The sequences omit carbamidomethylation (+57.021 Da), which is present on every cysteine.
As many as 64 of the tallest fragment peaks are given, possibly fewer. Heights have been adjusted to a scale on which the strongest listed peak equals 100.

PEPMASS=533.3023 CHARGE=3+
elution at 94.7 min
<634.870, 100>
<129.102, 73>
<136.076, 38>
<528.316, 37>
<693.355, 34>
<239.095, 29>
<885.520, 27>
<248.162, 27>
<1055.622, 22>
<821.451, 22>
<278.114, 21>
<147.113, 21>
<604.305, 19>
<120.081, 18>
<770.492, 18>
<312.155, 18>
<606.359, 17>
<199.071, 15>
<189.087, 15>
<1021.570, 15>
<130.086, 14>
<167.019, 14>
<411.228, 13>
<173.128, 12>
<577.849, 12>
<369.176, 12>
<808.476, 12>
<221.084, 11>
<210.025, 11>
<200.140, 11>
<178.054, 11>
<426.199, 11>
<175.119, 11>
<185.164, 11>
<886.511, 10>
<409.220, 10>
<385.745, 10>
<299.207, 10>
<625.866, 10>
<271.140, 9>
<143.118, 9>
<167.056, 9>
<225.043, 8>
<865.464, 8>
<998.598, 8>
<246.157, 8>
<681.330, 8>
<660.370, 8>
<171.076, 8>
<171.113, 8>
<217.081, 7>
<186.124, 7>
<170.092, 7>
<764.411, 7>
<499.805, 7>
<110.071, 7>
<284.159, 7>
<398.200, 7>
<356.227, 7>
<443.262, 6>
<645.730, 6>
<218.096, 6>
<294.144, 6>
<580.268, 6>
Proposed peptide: ESIGGVGIDGRPLVTK (prob. 99%)
Mods: none | Molecular formula: C69H120N20O23 | Monoisotopic mass: 1596.8835 Da | Matched intensity: 52% | Backbone bonds with an ion: 10 of 15 | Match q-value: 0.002 | From protein: Formate acetyltransferase (pflB, Q99WZ7) | Location: 332-347 | Neutral mass: 1596.885 Da | Order not fixed by the main ion series: E1-S2, G10-V14
Peak identities: 634.87 y13 2+, 129.10 y1-H2O, 528.32 y10 2+, 885.52 y8, 248.16 y2, 1055.62 y10, 147.11 y1, 770.49 y7, 312.16 b3-H2O, 606.36 y12 2+, 199.07 b2-H2O, 189.09 a2, 130.09 y1-NH3, 577.85 y11 2+, 369.18 b4-H2O, 426.20 b5-H2O, 385.75 y7 2+, 625.87 y13-H2O 2+, 271.14 GGVG internal, 143.12 IG-CO internal, 998.60 y9, 171.11 IG internal, 217.08 b2, 499.81 y9 2+, 443.26 y8 2+

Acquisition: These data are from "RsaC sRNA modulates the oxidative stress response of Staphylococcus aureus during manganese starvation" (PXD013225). Taxon: Staphylococcus aureus. The digesting enzyme was trypsin.